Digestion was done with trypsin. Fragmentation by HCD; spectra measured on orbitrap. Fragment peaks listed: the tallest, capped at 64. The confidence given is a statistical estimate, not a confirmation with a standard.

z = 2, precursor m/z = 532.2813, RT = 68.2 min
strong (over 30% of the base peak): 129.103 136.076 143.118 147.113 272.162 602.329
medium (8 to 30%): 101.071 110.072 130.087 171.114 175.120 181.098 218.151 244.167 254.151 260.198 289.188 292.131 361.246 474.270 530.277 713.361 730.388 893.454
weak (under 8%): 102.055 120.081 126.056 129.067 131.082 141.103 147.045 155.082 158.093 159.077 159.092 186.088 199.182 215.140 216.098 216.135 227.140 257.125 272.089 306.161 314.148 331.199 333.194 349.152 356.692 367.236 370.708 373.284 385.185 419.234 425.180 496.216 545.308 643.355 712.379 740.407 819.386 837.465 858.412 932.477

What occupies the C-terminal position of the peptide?
Lysine, symbol K.

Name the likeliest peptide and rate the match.
#1 AVYQGAGQAAK (confidence 99%)

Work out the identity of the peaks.
immonium Q: 101.071
int GA: 129.067
y(1)-18: 129.103
y(1)-17: 130.087
immonium Y: 136.076
a(2): 143.118
y(1): 147.113
int QG-28: 158.093
b(2): 171.114
int QG: 186.088
y(2): 218.151
int QGA: 257.125
y(3)-17: 272.162
y(3): 289.188
int YQ: 292.131
int QGAG: 314.148
int YQG: 349.152
y(5): 474.270
y(6): 545.308
y(7): 602.329
y(8)-17: 713.361
y(8): 730.388
y(9): 893.454

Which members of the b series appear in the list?
b2.

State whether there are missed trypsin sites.
None present.

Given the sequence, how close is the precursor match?
The mass error is +2.1 ppm, as the calculated m/z is 532.2802.

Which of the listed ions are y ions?
y1, y2, y3, y5, y6, y7, y8 and y9.